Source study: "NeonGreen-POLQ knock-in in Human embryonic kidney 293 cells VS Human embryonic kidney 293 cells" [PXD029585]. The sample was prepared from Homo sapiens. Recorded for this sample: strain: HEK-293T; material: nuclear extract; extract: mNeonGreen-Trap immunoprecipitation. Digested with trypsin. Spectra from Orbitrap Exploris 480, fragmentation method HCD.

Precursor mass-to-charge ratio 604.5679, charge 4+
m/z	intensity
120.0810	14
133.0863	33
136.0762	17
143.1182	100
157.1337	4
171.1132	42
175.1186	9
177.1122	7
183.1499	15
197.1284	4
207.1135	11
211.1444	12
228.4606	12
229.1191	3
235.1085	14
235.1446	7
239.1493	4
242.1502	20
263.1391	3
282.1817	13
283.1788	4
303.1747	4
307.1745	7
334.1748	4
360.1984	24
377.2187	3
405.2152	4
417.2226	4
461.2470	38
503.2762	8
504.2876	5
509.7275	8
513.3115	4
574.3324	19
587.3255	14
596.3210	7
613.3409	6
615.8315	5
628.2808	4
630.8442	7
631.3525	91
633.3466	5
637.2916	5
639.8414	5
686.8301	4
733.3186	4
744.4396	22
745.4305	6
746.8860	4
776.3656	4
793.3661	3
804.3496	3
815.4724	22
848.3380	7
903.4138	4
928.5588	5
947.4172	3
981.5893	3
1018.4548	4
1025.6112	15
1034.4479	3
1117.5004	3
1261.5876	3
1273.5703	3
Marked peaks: 143.1182 -> a2+ | 631.3525 -> y6+ | 171.1132 -> b2+ | 461.2470 -> y4+ | 360.1984 -> y3+ | 744.4396 -> y7+ | 815.4724 -> y8+ | 242.1502 -> b3+ | 574.3324 -> y5+ | 136.0762 -> imm. Y | 183.1499 -> int PL-CO | 1025.6112 -> y10+ | 235.1085 -> int AY | 120.0810 -> imm. F | 282.1817 -> int PLA | 211.1444 -> int PL | 207.1135 -> int AY-CO | 175.1186 -> y1+ | 307.1745 -> y6-H2O++ | 235.1446 -> int YV-CO | 613.3409 -> y6-H2O+ | 928.5588 -> y9+ | 504.2876 -> b5+ | 1018.4548 -> b9+ | 513.3115 -> y10++ | 303.1747 -> y2+ | 405.2152 -> b4+ | 903.4138 -> b8+ | 334.1748 -> int AYV | 197.1284 -> int VP | 1273.5703 -> b12-H2O+ | 804.3496 -> b7+ | 377.2187 -> a4+ | 1117.5004 -> b10+ | 263.1391 -> int YV
ID: GIAYVEFVDVSSVPLAIGLTGQR with an aluminium ion in place of three protons (+23.958 Da) (unlocalised) (90%)
Source protein: RNA-binding protein 39 (RBM39, Q14498)
Neutral mass: 2414.242 Da